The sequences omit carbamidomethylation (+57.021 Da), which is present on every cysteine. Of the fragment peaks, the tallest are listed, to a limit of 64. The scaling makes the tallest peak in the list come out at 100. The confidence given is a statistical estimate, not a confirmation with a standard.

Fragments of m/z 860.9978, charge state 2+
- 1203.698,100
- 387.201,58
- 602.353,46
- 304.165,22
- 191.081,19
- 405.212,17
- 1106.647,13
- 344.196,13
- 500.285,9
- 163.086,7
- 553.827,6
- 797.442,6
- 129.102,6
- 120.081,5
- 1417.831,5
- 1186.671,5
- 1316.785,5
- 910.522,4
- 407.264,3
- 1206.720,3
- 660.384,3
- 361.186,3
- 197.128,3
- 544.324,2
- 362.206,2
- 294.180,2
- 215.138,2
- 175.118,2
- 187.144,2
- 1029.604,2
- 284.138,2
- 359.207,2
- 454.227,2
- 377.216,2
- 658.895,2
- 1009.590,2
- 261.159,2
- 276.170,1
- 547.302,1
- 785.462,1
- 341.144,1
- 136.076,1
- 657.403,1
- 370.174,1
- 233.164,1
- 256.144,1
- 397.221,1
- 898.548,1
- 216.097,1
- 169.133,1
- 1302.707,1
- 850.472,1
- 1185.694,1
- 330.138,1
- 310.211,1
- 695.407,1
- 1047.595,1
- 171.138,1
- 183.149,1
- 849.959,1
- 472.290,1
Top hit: (carb)-FLTLPPVLHLQLMR
Conf.: 99%
Modified residues: carbamylation on the N-terminus
Chemical formula: C81H133N21O18S
Theoretical neutral mass: 1719.9858 Da
Bond coverage: 11 of 13
Protein: Ubiquitin carboxyl-terminal hydrolase 7 (USP7, Q93009)
Protein positions: 395-408
Species: Homo sapiens
Stretches of unproven order: Q11-M13
Fragment matches:
| m/z | ion |
|---|---|
| 1203.698 | y10 |
| 387.201 | b3-H2O |
| 602.353 | y10++ |
| 304.165 | b2 |
| 191.081 | b1 |
| 405.212 | b3 |
| 1106.647 | y9 |
| 500.285 | b4-H2O |
| 163.086 | a1 |
| 553.827 | y9++ |
| 797.442 | y6 |
| 120.081 | F immonium |
| 1417.831 | y12 |
| 1186.671 | y10-NH3 |
| 1316.785 | y11 |
| 910.522 | y7 |
| 407.264 | LPPV internal |
| 660.384 | y5 |
| 197.128 | PV internal |
| 544.324 | PPVLH internal |
| 294.180 | PPV internal |
| 215.138 | LT internal |
| 175.118 | y1 |
| 187.144 | LT-CO internal |
| 377.216 | a3 |
| 658.895 | y11++ |
| 1009.590 | y8 |
| 276.170 | a2 |
| 547.302 | y4 |
| 657.403 | PPVLHL internal |
| 169.133 | PV-CO internal |
| 310.211 | PVL internal |

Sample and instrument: The sample is from Homo sapiens. Experimental condition: run type: fraction series; strain: HEK293; material: cells; dose: 1 mg peptide; fraction: 06. Proteolytic enzyme: trypsin. Spectra were acquired by HCD fragmentation.